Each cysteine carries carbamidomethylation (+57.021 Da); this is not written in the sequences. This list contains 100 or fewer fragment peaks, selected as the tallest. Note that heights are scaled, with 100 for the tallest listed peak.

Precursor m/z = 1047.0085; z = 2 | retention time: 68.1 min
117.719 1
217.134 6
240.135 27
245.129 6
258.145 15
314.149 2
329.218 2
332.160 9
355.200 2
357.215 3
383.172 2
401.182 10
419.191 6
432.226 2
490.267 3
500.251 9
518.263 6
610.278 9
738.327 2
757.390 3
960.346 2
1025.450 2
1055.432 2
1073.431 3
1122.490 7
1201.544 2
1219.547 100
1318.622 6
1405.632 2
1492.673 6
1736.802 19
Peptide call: ASVVPFSSVPPSEACCASIK (probable)
Elemental formula: C90H145N23O30S2
Calculated mass: 2091.9969 Da
Precursor mass error: +2.6 ppm
Intensity explained: 87%
Bond coverage: 9 of 19
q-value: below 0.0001
Order not shown by the fragments: A1-V3, P5-F6, S12-A14, C15-K20
Fragment assignments: internal PF-CO = 217.13, b3-H2O+ = 240.14, internal PF = 245.13, b3+ = 258.15, internal PFS-H2O = 314.15, y3-H2O+ = 329.22, internal PFS = 332.16, b4+ = 357.22, internal PFSS = 419.19, internal PFSSV = 518.26, y11++ = 610.28, y6+ = 738.33, b8-H2O+ = 757.39, y9+ = 1025.45, y10+ = 1122.49, y11-H2O+ = 1201.54, y11+ = 1219.55, y12+ = 1318.62, y13+ = 1405.63, y14+ = 1492.67, y16+ = 1736.80

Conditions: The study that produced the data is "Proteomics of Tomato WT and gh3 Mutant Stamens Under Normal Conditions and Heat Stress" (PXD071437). The specimen is from Solanum lycopersicum. Recorded for this sample: strain: Micro-Tom; material: stamens from 10 mm floral buds. Enzyme used for proteolysis: trypsin. MS instrument: Q Exactive.